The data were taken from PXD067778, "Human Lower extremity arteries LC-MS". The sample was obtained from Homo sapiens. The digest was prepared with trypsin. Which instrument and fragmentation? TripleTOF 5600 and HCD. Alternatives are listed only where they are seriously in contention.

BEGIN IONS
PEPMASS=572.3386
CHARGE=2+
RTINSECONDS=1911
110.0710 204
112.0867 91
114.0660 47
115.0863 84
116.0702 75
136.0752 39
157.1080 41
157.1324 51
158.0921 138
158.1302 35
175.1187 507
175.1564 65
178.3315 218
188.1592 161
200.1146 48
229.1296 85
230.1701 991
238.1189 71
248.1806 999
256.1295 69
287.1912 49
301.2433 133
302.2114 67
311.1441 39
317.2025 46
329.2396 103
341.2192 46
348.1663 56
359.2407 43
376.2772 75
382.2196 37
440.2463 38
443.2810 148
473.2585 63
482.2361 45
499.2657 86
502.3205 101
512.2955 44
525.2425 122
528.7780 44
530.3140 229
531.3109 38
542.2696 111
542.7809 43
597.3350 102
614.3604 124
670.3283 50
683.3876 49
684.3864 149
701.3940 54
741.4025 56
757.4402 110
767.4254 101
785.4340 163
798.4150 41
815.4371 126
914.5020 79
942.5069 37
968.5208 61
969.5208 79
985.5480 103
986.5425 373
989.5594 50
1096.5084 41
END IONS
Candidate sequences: {"[TMT6plex]-VNSPGTLAR": 0.99}
Modifications: a TMT 6/10/11-plex tag on the N-terminus | Molecular formula: C46[13C]4H87N14[15N]O15 | Monoisotopic mass: 1142.6611 Da | Mass error: +1.4 ppm | Bonds covered: 6 of 8 | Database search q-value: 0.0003 | Species: Homo sapiens | Precursor neutral mass: 1142.663 Da | Order not fixed by the main ion series: P4-G5, L7-A8
Assigned peaks: 175.1187 y1, 359.2407 y3, 614.3604 y6, 701.3940 y7, 815.4371 y8, 329.2396 b1, 443.2810 b2, 530.3140 b3, 684.3864 b5, 785.4340 b6, 157.1080 y1-18, 158.0921 y1-17, 229.1296 y2-17, 597.3350 y6-17, 683.3876 y7-18, 798.4150 y8-17, 767.4254 b6-18, 301.2433 a1, 502.3205 a3, 757.4402 a6, 238.1189 int. PGT-18, 256.1295 int. PGT, 112.0867 imm R-17, 230.1701 intact tag